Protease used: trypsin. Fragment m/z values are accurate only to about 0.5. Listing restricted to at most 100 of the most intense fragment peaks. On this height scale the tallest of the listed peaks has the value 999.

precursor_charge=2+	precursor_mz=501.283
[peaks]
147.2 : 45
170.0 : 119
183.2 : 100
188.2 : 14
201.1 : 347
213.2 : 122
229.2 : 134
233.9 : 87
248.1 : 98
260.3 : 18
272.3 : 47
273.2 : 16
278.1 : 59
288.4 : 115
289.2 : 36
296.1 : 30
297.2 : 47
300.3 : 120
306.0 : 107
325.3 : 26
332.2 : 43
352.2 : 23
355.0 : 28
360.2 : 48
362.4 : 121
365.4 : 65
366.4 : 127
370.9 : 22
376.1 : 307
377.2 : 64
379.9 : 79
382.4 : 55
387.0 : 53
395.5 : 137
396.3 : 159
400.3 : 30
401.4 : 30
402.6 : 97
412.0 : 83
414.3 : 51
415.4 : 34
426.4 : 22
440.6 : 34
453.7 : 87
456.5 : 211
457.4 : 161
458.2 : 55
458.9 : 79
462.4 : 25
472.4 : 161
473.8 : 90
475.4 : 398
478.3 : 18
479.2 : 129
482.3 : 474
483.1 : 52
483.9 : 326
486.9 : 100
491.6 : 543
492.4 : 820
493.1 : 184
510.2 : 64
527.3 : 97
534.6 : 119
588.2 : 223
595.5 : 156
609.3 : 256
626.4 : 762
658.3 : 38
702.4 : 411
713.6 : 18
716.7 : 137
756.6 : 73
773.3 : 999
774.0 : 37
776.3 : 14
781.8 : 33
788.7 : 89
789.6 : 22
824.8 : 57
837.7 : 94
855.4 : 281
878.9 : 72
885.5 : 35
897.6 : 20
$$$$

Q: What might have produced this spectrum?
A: {"DLANLVSAAK": "very high"}

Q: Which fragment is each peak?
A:
147.2 y1
376.1 y4
475.4 y5
588.2 y6
702.4 y7
773.3 y8
229.2 b2
300.3 b3
414.3 b4
527.3 b5
626.4 b6
855.4 b9
396.3 b4-H2O
510.2 b5-NH3
609.3 b6-NH3
201.1 a2
492.4 prec-H2O²⁺
377.2 y4 13C

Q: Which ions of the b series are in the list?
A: b2, b3, b4, b5, b6 and b9.